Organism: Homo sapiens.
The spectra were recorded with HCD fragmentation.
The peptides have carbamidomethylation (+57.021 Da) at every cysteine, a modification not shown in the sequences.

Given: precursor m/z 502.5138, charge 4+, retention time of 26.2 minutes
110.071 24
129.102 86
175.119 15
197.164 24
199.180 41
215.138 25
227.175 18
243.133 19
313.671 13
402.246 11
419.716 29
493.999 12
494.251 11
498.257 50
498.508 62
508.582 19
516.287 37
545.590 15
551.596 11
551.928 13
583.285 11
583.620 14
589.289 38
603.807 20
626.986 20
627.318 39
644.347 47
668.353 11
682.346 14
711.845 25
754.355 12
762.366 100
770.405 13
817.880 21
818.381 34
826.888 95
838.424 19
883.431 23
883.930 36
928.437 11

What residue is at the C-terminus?
Arginine [R].

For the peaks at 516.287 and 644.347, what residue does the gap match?
Subtraction gives 128.060, which matches the residue mass of glutamine (Q) (128.059).

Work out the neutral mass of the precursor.
Applying (m/z − 1.00728) × 4 yields 2006.026 Da.

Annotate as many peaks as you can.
[(175.119, "y1 +R"), (402.246, "y3 +NL"), (516.287, "y4 +N"), (644.347, "y5 +Q"), (838.424, "y7 +GH"), (419.716, "y7²⁺"), (603.807, "y10²⁺ +RPD"), (711.845, "y12²⁺ +TD"), (762.366, "y13²⁺ +T"), (508.582, "y13³⁺"), (826.888, "y14²⁺ +E"), (551.596, "y14³⁺"), (883.431, "y15²⁺ +L"), (589.289, "y15³⁺"), (626.986, "y16³⁺ +L"), (682.346, "b12²⁺"), (627.318, "y5-NH3"), (817.880, "y14-H2O²⁺"), (818.381, "y14-NH3²⁺"), (498.257, "precursor-NH3⁴⁺"), (199.180, "int(LL-CO)"), (215.138, "int(LE-CO)"), (227.175, "int(LL)"), (243.133, "int(LE)"), (110.071, "immonium H"), (498.508, "precursor-NH3⁴⁺+i"), (551.928, "y14³⁺+i"), (883.930, "y15²⁺+i")]

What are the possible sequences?
KLLETTDRPDGHQNNLR [99%]

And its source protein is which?
Importin subunit beta-1 (KPNB1, Q14974), residues 509 to 525.